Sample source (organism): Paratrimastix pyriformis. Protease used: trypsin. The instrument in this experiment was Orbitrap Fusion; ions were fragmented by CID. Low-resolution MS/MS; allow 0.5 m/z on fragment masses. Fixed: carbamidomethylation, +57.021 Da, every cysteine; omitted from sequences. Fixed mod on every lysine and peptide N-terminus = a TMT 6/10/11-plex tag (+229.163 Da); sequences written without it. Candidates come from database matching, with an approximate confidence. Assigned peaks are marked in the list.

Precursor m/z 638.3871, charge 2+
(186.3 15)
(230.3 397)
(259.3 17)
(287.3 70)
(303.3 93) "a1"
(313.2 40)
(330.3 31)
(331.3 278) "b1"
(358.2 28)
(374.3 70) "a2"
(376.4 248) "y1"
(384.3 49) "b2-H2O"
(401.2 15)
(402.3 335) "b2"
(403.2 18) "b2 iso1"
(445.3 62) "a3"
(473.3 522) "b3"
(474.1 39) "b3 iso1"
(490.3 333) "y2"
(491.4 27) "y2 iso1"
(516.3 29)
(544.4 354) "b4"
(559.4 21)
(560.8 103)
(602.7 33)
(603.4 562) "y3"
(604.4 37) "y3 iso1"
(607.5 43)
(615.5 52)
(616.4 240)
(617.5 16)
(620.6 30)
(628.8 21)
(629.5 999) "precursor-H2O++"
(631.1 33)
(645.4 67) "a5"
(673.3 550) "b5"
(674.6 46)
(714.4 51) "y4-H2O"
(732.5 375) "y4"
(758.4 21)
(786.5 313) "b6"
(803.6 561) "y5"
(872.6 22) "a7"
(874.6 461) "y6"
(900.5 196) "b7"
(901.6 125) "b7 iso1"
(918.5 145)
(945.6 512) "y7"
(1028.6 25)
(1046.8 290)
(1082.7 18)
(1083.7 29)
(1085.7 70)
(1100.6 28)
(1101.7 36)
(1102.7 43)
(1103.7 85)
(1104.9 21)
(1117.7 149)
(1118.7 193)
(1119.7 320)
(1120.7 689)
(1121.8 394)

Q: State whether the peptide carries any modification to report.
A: None.

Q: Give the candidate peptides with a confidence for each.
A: TAAAELNK (99%)